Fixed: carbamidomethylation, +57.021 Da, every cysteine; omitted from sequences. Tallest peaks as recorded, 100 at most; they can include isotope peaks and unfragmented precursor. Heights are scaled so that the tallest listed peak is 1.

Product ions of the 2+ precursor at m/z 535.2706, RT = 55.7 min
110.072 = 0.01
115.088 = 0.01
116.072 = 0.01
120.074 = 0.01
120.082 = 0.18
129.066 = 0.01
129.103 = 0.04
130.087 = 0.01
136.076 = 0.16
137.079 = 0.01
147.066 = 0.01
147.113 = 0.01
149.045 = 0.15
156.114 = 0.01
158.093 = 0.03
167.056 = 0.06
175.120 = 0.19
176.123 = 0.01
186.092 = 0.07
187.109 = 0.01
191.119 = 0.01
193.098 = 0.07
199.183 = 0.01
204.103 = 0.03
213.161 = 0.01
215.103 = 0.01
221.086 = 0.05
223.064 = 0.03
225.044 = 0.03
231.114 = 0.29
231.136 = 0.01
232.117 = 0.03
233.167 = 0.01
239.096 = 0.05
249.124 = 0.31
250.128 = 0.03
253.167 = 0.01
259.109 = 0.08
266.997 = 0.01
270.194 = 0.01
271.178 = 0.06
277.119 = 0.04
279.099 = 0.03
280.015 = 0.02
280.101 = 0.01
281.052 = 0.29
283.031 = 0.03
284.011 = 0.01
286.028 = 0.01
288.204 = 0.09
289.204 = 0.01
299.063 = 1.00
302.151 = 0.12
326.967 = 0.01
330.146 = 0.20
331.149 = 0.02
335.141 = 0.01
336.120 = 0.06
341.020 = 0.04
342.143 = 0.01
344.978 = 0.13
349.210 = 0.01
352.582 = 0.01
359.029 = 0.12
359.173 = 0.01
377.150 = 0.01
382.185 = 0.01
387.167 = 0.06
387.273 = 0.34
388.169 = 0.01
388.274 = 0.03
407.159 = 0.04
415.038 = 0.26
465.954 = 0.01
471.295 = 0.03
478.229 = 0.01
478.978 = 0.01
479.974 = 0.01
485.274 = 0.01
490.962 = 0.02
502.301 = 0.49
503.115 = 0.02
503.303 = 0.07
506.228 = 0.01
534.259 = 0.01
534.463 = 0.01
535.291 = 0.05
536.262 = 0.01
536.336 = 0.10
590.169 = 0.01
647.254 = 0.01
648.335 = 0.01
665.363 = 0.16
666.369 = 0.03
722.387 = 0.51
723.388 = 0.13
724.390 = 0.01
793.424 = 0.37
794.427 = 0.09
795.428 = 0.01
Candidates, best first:
* EFAGYDVLR (very strong)
Modifications: none
Chemical formula: C49H72N12O15
Monoisotopic mass: 1068.5240 Da
Error: +2.5 ppm
Intensity explained: 53%
Protein match: Arginine--tRNA ligase, cytoplasmic (RARS1, P54136)
Protein positions: 226-234
Taxon: Homo sapiens
Observed mass: 1068.527 Da
Stretches of unproven order: E1-F2
Labelled peaks:
imm(F)	120.082
int. AG	129.066
imm(Y)	136.076
imm(Y) isotope	137.079
y1-NH3	158.093
y1	175.120
y1 isotope	176.123
int. DV-CO	187.109
int. VL	213.161
int. DV	215.103
a2	249.124
a2 isotope	250.128
b2-H2O	259.109
y2-H2O	270.194
y2-NH3	271.178
b2	277.119
int. YD	279.099
int. YD isotope	280.101
y2	288.204
b3-H2O	330.146
b3-H2O isotope	331.149
int. GYD	336.120
b4-H2O	387.167
y3	387.273
b4-H2O isotope	388.169
y3 isotope	388.274
int. AGYD	407.159
y4-NH3	485.274
y4	502.301
y4 isotope	503.303
y5-NH3	648.335
y5	665.363
y5 isotope	666.369
y6	722.387
y6 isotope	723.388
y6 2nd isotope	724.390
y7	793.424
y7 isotope	794.427
y7 2nd isotope	795.428

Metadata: Taxon: Homo sapiens. Fragmentation = HCD.